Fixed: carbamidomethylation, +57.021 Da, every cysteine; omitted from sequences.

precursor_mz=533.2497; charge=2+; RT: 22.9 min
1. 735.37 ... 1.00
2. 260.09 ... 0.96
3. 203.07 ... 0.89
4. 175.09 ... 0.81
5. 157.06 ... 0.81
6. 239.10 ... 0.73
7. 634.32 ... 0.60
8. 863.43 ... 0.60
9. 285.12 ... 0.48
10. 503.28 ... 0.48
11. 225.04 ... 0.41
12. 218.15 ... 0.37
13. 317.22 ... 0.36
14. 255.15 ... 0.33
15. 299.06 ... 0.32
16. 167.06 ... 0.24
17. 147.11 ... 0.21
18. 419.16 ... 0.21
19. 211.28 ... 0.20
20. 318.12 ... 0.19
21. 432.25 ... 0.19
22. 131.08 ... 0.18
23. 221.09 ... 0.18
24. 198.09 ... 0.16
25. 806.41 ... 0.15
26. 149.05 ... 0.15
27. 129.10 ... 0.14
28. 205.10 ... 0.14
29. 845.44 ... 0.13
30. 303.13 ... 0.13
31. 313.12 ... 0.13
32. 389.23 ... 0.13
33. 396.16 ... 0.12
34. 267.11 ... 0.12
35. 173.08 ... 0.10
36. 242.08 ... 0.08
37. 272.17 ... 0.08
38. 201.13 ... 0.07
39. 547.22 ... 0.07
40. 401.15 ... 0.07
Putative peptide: SDGATMADVAK (0.99)
PTMs: none; Formula: C42H72N12O18S; Precursor error: +3.8 ppm; Neutral mass: 1064.485 Da
Interpreted peaks:
* 735.37 = y7
* 260.09 = b3
* 203.07 = b2
* 634.32 = y6
* 863.43 = y9
* 503.28 = y5
* 218.15 = y2
* 317.22 = y3
* 147.11 = y1
* 419.16 = internal TMAD
* 432.25 = y4
* 806.41 = y8
* 129.10 = y1-H2O
* 313.12 = b4-H2O
* 242.08 = b3-H2O
* 201.13 = y2-NH3

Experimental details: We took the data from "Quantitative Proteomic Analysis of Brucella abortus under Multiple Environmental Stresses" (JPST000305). The sample is from Brucella abortus. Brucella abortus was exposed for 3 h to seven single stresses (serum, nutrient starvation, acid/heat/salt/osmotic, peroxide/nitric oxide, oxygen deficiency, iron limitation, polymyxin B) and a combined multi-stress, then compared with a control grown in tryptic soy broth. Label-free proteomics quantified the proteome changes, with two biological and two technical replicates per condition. Experimental condition: strain: 104-M; material: cells. The peptides result from digestion with trypsin. The peptides were measured on Q Exactive.